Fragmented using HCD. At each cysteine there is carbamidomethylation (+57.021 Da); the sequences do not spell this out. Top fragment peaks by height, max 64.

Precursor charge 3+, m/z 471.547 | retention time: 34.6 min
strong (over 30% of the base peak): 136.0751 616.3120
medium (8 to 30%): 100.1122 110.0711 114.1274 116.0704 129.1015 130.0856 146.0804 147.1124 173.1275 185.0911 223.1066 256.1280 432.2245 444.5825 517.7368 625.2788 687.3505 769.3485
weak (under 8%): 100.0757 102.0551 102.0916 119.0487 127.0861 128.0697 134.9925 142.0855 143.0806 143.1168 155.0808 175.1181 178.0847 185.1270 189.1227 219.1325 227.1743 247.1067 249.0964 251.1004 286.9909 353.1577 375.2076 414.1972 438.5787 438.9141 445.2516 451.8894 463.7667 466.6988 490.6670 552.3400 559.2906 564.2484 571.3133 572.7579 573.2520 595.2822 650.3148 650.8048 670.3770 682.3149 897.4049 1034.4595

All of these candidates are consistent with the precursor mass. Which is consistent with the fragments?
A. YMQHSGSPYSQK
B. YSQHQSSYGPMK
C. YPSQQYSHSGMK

YSQHQSSYGPMK, listed as B. b and y ions matched to peaks: 2 for A, 11 for B and 2 for C.

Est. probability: 0.99
Assignments: Imm-H 110.0711; int(GP-CO) 127.0861; y1-H2O 129.1015; y1-NH3 130.0856; Imm-Y 136.0751; y1 147.1124; int(GP) 155.0808; a2 223.1066; b2 251.1004; y3 375.2076; y4 432.2245; y9^2 517.7368; y10-H2O^2 572.7579; y10-NH3^2 573.2520; y5 595.2822; y11^2 625.2788; y6 682.3149; y7 769.3485; y8 897.4049; y9 1034.4595